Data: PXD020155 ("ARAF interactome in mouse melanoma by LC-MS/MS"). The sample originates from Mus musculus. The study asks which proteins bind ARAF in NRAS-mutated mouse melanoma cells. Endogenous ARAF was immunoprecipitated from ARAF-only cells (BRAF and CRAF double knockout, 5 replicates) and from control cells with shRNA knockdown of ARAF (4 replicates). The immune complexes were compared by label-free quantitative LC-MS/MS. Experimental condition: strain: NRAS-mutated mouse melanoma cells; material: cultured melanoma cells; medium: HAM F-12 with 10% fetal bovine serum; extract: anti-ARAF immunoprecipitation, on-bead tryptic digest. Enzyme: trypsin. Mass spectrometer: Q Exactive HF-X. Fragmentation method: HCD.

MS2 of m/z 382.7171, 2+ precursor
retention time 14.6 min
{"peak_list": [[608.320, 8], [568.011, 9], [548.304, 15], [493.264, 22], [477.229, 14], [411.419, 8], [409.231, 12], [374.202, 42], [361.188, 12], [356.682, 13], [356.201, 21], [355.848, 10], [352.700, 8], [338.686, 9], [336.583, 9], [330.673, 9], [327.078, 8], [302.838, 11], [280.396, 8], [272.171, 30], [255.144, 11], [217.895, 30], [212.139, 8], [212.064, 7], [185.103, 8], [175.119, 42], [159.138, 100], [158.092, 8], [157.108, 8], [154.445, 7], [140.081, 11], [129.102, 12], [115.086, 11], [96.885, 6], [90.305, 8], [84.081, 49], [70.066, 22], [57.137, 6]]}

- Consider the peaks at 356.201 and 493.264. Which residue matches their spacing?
  Gap of 137.063 observed, consistent with residue mass 137.059 for histidine (H).

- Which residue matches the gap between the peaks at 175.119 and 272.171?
  The residue matching the gap of 97.052 is proline (P), residue mass 97.053.

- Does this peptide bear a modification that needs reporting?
  The answer is no.

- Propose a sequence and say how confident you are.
  - RAAGHPR | 98%

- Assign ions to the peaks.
  175.119 [y1] | 374.202 [precursor-NH3++] | 272.171 [y2] | 70.066 [imm. P] | 493.264 [b5] | 356.201 [b4] | 409.231 [y3] | 255.144 [y2-NH3] | 608.320 [y6] | 157.108 [y1-H2O] | 158.092 [y1-NH3]